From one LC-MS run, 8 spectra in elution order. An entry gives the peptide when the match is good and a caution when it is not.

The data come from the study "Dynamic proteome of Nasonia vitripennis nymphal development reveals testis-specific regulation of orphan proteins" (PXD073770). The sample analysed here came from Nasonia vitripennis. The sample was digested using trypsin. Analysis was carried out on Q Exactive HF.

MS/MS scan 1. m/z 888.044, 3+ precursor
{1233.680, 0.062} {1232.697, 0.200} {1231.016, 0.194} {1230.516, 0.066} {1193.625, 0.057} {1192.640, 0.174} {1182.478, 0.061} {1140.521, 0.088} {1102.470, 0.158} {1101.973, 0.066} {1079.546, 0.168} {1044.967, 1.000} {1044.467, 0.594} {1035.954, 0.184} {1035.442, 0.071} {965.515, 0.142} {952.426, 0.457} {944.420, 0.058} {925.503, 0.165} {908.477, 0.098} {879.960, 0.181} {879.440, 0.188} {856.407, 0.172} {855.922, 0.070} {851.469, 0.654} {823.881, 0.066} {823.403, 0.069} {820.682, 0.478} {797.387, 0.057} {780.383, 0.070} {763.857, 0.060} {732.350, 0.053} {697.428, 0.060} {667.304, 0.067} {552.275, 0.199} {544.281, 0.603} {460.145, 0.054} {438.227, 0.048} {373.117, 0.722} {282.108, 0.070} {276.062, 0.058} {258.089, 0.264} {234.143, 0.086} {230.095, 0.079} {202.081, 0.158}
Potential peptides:
1. NSPC[Carbamidomethyl]DPSPC[Carbamidomethyl]GPNTHC[Carbamidomethyl]TVLDNGFSK isolated at M+1, probability 98%
PTMs: carbamidomethylation on C4, carbamidomethylation on C9 and carbamidomethylation on C15
Share of listed intensity explained: 59%
From protein: Dumpy (A0A7M7QVF9)
Protein positions: 3354-3377
Species: Nasonia vitripennis
Peak labels:
202.081	b2
234.143	y2
282.108	b3-NH3
373.117	internal PC[Carbamidomethyl]D
438.227	y4
460.145	internal SPC[Carbamidomethyl]D
552.275	y5
667.304	y6
780.383	y7
820.682	y22+++
823.881	y15++
879.440	y8
952.426	y17++
1035.442	y19-H2O++
1035.954	y19-NH3++
1044.467	y19++
1044.967	y19++ M+1
1101.973	y20++
1102.470	y20++ M+1
1140.521	y10
1230.516	y22++
1231.016	y22++ M+1

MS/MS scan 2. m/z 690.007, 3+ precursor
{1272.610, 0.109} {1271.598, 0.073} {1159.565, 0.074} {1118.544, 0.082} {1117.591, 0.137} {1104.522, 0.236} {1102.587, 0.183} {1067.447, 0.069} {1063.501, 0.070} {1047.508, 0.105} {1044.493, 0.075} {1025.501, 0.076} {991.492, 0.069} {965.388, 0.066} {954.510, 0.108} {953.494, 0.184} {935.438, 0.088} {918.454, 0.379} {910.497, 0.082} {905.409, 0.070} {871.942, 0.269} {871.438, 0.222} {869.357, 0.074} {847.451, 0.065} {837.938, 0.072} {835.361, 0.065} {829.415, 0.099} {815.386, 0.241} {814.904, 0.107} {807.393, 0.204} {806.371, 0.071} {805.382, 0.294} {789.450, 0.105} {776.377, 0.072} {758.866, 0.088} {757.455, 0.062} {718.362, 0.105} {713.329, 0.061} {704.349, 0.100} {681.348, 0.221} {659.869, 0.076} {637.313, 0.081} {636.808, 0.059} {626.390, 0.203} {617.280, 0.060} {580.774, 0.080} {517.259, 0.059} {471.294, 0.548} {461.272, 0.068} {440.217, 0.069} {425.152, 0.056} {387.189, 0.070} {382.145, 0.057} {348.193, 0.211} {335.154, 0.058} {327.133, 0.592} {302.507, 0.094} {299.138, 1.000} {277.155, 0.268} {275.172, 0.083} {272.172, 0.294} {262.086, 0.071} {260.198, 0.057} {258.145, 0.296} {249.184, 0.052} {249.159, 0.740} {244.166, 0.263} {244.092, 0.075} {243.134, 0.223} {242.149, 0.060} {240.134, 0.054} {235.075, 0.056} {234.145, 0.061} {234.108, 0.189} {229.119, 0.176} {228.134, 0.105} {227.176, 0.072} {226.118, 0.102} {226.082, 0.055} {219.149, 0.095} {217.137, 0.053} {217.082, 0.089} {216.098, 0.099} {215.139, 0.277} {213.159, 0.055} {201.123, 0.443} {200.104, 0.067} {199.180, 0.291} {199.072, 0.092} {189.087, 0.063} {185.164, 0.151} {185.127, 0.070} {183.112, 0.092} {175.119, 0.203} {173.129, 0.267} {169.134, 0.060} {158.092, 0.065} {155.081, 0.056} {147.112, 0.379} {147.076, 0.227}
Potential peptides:
1. YYIINEPQPVDQDPVQK with a sodium ion in place of a proton (+21.982 Da) (unlocalised), probability 90%
From protein: VOC domain-containing protein (100120111, A0A7M7GCU7)
Protein positions: 124-140
Species: Nasonia vitripennis
Peak labels:
147.112	y1
258.145	y2-NH3
275.172	y2
299.138	a2
327.133	b2
440.217	b3
471.294	y4
636.808	y11++
637.313	y11++ M+1
806.371	y14-NH3++
814.904	y14++
871.438	y15++
871.942	y15++ M+1
1047.508	y9
1118.544	b9
1272.610	y11

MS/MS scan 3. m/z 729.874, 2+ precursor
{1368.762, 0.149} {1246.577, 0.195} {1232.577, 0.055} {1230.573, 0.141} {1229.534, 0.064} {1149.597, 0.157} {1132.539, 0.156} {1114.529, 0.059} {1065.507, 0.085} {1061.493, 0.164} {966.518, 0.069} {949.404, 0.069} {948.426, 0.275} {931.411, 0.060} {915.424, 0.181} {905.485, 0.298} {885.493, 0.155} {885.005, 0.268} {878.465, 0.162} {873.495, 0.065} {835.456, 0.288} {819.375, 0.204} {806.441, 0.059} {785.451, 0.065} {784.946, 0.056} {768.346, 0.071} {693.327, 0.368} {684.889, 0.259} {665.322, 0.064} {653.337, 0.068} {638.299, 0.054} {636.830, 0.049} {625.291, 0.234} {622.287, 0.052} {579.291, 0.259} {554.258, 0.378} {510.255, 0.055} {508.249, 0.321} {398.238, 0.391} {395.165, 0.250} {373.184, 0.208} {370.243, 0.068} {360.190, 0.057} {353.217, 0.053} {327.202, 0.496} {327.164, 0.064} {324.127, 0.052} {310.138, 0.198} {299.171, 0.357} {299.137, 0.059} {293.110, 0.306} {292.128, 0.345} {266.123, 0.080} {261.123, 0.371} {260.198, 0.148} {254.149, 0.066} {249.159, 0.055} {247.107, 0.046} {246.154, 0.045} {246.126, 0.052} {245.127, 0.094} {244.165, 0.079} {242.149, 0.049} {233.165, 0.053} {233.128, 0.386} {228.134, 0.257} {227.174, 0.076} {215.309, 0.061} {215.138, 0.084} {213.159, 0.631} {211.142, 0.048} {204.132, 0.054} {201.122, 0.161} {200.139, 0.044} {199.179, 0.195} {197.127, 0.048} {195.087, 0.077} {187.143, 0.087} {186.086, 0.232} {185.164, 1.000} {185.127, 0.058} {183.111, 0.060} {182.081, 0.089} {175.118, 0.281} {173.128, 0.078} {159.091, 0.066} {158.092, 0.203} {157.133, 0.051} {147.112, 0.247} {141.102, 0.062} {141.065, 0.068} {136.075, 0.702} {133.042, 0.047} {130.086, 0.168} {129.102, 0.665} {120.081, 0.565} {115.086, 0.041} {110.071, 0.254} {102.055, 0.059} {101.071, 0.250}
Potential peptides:
1. VLNAIEGHAPFQY, probability 99%
PTMs: none
Share of listed intensity explained: 49%
Peak labels:
101.071	Q immonium
102.055	E immonium
110.071	H immonium
120.081	F immonium
136.075	Y immonium
182.081	y1
185.164	a2
213.159	b2
266.123	internal GHA
292.128	y2-H2O
293.110	y2-NH3
299.171	internal LNA
310.138	y2
324.127	internal EGH
327.202	b3
370.243	a4
373.184	internal PFQ
395.165	internal EGHA
398.238	b4
554.258	y4
625.291	y5
819.375	y7
905.485	b9
948.426	y8
1061.493	y9
1114.529	y10-H2O
1132.539	y10
1149.597	b11
1246.577	y11

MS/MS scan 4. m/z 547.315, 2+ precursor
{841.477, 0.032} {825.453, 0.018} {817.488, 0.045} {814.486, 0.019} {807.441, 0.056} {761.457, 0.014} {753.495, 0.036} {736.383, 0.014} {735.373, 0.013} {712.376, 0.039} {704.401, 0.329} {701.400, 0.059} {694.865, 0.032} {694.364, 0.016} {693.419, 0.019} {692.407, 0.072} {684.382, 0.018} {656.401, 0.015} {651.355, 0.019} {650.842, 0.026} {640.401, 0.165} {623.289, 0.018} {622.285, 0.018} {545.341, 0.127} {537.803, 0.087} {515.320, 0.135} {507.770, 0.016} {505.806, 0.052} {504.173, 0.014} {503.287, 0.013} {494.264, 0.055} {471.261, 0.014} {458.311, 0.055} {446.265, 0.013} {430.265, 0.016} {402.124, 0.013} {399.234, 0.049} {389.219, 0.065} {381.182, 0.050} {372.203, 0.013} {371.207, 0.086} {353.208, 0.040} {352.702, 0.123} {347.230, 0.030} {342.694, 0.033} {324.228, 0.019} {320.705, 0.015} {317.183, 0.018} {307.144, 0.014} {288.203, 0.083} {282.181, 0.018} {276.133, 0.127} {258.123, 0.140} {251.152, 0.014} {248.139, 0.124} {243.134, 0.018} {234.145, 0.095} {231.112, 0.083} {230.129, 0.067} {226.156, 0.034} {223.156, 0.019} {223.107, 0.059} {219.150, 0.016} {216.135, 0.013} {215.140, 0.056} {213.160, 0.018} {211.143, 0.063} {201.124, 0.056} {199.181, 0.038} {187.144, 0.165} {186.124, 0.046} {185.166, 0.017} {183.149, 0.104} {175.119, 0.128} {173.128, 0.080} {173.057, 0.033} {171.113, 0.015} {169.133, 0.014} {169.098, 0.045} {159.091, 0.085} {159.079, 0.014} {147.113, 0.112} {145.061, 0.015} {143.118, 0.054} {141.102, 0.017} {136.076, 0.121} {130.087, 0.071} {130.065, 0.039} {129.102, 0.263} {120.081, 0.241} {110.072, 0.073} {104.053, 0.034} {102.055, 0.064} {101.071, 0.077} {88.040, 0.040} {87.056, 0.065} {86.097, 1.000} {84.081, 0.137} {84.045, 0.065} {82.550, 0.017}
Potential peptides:
1. QFIPLLM[Oxidation]SK isolated at M+1, probability 99%
PTMs: oxidation on M7
Share of listed intensity explained: 56%
Peak labels:
84.045	Q-NH3 immonium
84.081	K-NH3 immonium
86.097	L/I immonium
101.071	a1
104.053	M immonium
120.081	F immonium
129.102	y1-H2O
130.087	y1-NH3
147.113	y1
183.149	internal IP-CO
211.143	internal IP
216.135	y2-H2O
234.145	y2
248.139	a2
258.123	b2-H2O
276.133	b2
317.183	y3-CH4SO
320.705	y6-CH4SO++
324.228	internal IPL
352.702	y6++
371.207	b3-H2O
381.182	y3
389.219	b3
430.265	y4-CH4SO
471.261	internal PLLM[Oxidation]
494.264	y4
537.803	precursor-H2O++
640.401	y6-CH4SO
704.401	y6
817.488	y7

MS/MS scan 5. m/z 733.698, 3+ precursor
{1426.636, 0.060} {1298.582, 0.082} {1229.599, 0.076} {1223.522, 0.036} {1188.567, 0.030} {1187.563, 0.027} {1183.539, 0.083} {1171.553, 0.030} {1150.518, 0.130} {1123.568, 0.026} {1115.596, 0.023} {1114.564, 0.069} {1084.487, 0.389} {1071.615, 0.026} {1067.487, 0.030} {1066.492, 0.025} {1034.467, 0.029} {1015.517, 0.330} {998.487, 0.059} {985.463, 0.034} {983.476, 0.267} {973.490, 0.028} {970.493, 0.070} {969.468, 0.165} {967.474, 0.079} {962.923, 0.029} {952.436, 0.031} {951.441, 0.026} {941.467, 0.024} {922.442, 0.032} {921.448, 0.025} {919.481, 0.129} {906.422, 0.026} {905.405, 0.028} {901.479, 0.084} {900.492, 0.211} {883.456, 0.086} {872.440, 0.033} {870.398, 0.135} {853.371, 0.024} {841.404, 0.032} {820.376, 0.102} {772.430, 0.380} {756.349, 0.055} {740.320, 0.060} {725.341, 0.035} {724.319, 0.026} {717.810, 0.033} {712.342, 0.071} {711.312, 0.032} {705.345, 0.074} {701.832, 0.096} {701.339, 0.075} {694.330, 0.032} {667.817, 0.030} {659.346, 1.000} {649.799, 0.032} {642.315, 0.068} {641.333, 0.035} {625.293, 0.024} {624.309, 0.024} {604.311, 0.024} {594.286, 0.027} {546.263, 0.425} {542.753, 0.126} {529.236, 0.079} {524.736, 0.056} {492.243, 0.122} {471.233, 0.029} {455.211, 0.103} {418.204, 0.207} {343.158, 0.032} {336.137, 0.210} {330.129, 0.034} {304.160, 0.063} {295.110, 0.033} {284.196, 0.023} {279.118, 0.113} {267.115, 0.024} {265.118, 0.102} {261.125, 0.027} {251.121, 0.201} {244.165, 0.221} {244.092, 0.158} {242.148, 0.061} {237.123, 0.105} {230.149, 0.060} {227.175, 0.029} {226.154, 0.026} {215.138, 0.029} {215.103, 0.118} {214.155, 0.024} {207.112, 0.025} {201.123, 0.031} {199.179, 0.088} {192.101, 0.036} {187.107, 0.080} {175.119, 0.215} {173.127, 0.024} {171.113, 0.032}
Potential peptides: no reliable match

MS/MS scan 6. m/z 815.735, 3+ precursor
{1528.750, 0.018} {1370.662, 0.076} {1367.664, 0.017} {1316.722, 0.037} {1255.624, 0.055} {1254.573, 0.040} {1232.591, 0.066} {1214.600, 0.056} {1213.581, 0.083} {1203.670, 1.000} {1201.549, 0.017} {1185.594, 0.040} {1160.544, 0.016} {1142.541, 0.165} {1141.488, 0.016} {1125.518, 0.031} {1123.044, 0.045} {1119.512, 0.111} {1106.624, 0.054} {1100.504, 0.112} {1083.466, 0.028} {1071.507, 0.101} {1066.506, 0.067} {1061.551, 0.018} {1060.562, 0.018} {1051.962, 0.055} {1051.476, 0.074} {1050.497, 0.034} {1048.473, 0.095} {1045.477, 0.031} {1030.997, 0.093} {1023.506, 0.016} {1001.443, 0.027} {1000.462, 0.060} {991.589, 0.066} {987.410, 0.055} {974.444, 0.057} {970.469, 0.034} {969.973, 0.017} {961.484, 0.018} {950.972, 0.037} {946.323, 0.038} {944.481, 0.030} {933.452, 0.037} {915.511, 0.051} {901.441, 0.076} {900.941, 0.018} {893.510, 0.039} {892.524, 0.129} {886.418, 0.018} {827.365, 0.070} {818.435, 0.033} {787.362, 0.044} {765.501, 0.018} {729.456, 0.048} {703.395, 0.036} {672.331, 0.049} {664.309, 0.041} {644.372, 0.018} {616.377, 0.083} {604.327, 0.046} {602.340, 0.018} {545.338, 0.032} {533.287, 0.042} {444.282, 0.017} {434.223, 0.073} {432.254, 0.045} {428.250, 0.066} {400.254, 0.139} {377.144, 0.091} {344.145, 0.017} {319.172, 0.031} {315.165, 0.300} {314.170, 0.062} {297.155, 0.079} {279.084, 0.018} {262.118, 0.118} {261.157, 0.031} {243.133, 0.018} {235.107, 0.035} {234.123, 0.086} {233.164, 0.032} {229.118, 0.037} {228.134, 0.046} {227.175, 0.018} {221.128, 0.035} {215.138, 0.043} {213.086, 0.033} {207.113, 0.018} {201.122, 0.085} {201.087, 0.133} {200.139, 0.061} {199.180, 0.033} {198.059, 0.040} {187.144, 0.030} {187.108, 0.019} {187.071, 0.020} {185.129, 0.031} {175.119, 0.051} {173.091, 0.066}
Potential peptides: no confident match

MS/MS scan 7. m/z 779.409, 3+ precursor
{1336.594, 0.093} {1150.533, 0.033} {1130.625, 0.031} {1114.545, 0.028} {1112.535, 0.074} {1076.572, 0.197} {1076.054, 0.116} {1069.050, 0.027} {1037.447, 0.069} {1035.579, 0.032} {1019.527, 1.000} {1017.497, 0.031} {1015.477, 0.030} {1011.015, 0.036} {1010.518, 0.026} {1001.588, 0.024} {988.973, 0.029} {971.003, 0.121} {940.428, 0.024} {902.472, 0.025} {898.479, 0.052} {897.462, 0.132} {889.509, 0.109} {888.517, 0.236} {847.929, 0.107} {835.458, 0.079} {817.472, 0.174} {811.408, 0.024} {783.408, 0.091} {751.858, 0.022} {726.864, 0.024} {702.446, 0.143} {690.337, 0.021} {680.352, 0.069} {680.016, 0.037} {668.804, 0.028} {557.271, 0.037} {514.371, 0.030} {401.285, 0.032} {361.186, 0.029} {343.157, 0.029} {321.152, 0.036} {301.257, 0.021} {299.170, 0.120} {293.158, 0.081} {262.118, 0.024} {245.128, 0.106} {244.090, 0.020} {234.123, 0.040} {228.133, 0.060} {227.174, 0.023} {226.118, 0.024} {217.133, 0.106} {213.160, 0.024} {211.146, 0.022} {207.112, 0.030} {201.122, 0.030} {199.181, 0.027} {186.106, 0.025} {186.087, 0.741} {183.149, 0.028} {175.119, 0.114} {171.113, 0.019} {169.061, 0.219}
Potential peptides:
1. GQLPFVELNGEEIADSTIILR, carrying a sodium ion in place of a proton (+21.982 Da) at an undetermined site, probability 90%
Peak labels:
169.061	b2-NH3
175.119	y1
186.087	b2
199.181	internal II-CO
217.133	internal PF-CO
227.174	internal II
228.133	internal LN
245.128	internal PF
299.170	b3
401.285	y3
514.371	y4
680.016	y18+++
680.352	y18+++ M+1
702.446	y6
726.864	y13++
783.408	y14++
817.472	y7
847.929	y15++
888.517	y8
897.462	y16++
971.003	y17++
1001.588	y9
1010.518	y18-H2O++
1011.015	y18-NH3++
1019.527	y18++
1076.054	y19++
1130.625	y10

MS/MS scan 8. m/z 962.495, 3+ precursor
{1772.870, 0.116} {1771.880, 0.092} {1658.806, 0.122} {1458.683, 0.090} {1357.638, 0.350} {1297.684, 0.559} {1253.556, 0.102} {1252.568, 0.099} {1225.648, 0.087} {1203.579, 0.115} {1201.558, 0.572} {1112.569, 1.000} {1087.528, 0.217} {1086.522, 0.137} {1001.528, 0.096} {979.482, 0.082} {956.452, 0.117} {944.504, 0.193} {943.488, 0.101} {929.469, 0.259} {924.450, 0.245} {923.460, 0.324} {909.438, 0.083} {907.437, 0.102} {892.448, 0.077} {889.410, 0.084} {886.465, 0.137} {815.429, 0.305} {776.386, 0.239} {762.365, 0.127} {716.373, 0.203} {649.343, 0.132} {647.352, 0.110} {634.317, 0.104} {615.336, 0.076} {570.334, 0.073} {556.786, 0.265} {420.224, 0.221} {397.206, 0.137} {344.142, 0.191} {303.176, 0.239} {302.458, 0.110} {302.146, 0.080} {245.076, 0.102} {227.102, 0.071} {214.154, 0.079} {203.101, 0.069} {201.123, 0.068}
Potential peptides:
1. EDVVFLYLVEHNAELPEAVNALDQR isolated at M+2, probability 90%
PTMs: none
Share of listed intensity explained: 35%
From protein: Ankyrin repeat and FYVE domain-containing protein 1 (100119128, A0A7M7IPU0)
Protein positions: 223-247
Species: Nasonia vitripennis
Peak labels:
245.076	b2
303.176	y2
344.142	b3
397.206	internal PEAV
556.786	y10++
716.373	y6
815.429	y7
886.465	y8
1112.569	y10
1225.648	y11
1658.806	b14
1771.880	b15
1772.870	b15 M+1